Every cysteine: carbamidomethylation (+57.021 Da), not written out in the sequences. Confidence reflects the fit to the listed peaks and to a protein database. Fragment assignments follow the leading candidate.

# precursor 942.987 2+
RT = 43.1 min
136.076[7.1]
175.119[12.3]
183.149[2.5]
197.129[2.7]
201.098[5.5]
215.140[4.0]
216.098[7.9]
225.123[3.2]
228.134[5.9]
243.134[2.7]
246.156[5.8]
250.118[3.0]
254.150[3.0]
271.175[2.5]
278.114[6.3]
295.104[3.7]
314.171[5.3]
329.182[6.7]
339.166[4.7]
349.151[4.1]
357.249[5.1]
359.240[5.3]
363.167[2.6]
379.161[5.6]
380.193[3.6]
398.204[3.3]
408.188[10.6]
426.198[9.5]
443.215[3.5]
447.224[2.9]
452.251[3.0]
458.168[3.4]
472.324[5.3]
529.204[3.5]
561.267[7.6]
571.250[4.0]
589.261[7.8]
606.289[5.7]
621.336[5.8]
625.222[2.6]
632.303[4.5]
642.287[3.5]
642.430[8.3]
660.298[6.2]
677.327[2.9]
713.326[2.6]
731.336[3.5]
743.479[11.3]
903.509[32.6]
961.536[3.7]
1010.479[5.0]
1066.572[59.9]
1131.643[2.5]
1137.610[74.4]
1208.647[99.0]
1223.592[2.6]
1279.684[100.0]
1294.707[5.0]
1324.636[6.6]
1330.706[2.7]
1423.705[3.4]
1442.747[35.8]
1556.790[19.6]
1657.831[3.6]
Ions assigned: y_1 at 175.119 | y_2 at 246.156 | y_3 at 359.240 | y_4 at 472.324 | y_6 at 642.430 | y_7 at 743.479 | y_8 at 903.509 | y_9 at 1066.572 | y_10 at 1137.610 | y_11 at 1208.647 | y_12 at 1279.684 | y_13 at 1442.747 | y_14 at 1556.790 | y_15 at 1657.831 | b_3 at 228.134 | b_4 at 329.182 | b_6 at 606.289 | b_7 at 677.327 | b_5-NH3 at 426.198 | b_6-NH3 at 589.261 | b_7-NH3 at 660.298 | b_8-NH3 at 731.336 | internal LT-H2O at 197.129 | internal LT at 215.140 | internal TN at 216.098 | internal NY-CO at 250.118 | internal NY at 278.114 | internal NYA at 349.151 | internal TNY at 379.161 | imm Y at 136.076
Top hit: GGLTNYAAAYCTGLLLAR [0.99]
Mods: only the fixed ones
Monoisotopic mass: 1883.9564 Da
Share of listed intensity explained: 80%
Backbone bonds with an ion: 14 of 17

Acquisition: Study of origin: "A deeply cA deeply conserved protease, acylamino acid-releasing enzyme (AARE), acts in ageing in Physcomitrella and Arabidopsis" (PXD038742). Experimental condition: organism: Physcomitrella patens. The digest was prepared with trypsin. Acquisition was done on Q Exactive.